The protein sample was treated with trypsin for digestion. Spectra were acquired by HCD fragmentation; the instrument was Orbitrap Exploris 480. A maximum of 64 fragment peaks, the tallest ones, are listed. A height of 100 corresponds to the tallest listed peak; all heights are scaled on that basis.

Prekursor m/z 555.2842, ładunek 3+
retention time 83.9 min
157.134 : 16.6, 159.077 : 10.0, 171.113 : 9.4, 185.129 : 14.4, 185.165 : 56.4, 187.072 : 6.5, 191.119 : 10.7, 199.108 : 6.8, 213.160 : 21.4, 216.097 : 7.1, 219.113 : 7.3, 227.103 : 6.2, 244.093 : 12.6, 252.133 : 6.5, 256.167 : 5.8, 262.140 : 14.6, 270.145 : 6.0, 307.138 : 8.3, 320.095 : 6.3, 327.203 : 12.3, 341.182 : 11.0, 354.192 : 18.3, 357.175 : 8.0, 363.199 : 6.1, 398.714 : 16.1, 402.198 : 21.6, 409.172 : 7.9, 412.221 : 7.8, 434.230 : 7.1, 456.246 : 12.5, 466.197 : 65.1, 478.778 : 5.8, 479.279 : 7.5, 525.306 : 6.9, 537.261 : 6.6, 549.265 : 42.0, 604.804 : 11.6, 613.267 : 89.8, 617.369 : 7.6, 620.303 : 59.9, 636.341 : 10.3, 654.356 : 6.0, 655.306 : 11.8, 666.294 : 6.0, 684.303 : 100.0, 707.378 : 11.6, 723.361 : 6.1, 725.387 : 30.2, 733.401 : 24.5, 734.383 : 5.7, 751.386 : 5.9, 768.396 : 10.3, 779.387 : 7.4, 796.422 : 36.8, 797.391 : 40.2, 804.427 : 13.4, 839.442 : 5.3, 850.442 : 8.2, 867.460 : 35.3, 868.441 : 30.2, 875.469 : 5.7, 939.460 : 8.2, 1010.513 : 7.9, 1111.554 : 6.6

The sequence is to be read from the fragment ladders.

The precursor m/z of 555.2842 at charge 3+ translates to a neutral mass of 1662.831 Da.

y series from the C-terminal end, starting value H2O + H+ (19.018):
y2 262.140: +243.122 = a gap that fits D + K, or R + S (order open)
y3 409.172: +147.032 = M(+15.99)
y4 466.197: +57.025 = G
y5 613.267: +147.070 = F
y6 684.303: +71.036 = A
y7 797.391: +113.088 = L/I
y9 939.460: +142.069 = tentatively A + A
y10 1010.513: +71.053 = A
y11 1111.554: +101.041 = T
From: last y ion; to: whole peptide (MH+); difference: 552.28 = unidentified residues

The b ladder begins at 1.007 (a proton) and is read from the N-terminus:
b2 213.160: +212.153 = a gap that fits L/I + V (order open)
b3 327.203: +114.043 = N
b4 456.246: +129.043 = E
b6 654.356: +198.110 = a gap that fits P + T (order open)
b7 725.387: +71.031 = A
b8 796.422: +71.035 = A
b9 867.460: +71.038 = A

Given the precursor mass, the b ion at 456.246 and the y ion at 1111.554 break bonds that are 97.05 apart: P

From these steps alone: (212.153 Da)NEPTAAALAFGM[Oxidation](243.122 Da). Mass does not tell L from I, so L stands for either.

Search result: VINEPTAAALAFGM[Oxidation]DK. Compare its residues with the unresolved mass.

VI weighs 212.152, for the gap of 212.153.
DK weighs 243.122, for the gap of 243.122.
The whole peptide comes to 1662.829 Da, against 1662.831 measured.

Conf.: high, 99%
Assigned peaks:
- 262.140: y2 +DK
- 409.172: y3 +M[Oxidation]
- 466.197: y4 +G
- 613.267: y5 +F
- 307.138: y5++
- 684.303: y6 +A
- 797.391: y7 +L
- 939.460: y9 +AA
- 1010.513: y10 +A
- 1111.554: y11 +T
- 604.804: y12++ +P
- 213.160: b2 +VI
- 327.203: b3 +N
- 456.246: b4 +E
- 654.356: b6 +PT
- 725.387: b7 +A
- 796.422: b8 +A
- 867.460: b9 +A
- 402.198: y4-CH4SO
- 549.265: y5-CH4SO
- 620.303: y6-CH4SO
- 666.294: y6-H2O
- 804.427: y8-CH4SO
- 875.469: y9-CH4SO
- 636.341: b6-H2O
- 707.378: b7-H2O
- 779.387: b8-NH3
- 850.442: b9-NH3
- 185.165: a2
- 157.134: internal AL-CO
- 171.113: internal PT-CO
- 185.129: internal AL
- 191.119: internal AF-CO
- 199.108: internal PT
- 216.097: internal NE-CO
- 219.113: internal AF
- 227.103: internal EP
- 244.093: internal NE
- 252.133: internal PTA-H2O
- 256.167: internal AAL
- 270.145: internal PTA
- 341.182: internal PTAA
- 357.175: internal INE
- 412.221: internal PTAAA
- 525.306: internal PTAAAL